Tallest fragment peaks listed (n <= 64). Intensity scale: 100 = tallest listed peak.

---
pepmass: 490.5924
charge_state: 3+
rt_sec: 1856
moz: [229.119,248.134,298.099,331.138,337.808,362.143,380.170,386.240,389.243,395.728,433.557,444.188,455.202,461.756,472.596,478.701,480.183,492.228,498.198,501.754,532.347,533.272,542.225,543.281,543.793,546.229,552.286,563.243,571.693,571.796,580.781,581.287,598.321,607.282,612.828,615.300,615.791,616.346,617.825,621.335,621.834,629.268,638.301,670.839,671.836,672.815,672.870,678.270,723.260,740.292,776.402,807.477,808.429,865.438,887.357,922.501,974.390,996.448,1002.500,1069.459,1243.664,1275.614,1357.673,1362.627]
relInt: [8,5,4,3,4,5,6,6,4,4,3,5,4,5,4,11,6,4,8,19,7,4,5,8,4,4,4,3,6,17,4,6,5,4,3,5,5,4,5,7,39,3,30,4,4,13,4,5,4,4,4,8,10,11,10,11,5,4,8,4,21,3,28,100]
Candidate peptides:
1. LDVGYDQFKEKK - good
Modifications: none
Calculated mass: 1468.7562 Da
Share of listed intensity explained: 15%
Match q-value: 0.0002
Peak assignments: 532.347 (y4); 807.477 (y6); 922.501 (y7); 461.756 (y7++); 543.281 (y8++); 571.796 (y9++); 621.335 (y10++); 229.119 (b2); 386.240 (y3-H2O); 395.728 (y6-NH3++); 612.828 (y10-NH3++)

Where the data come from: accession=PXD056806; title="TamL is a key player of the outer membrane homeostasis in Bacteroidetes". Biological source: Flavobacterium johnsoniae. Sample details: medium: CYE medium. Protein digestion was performed with trypsin. What were the spectra measured on? timsTOF Pro.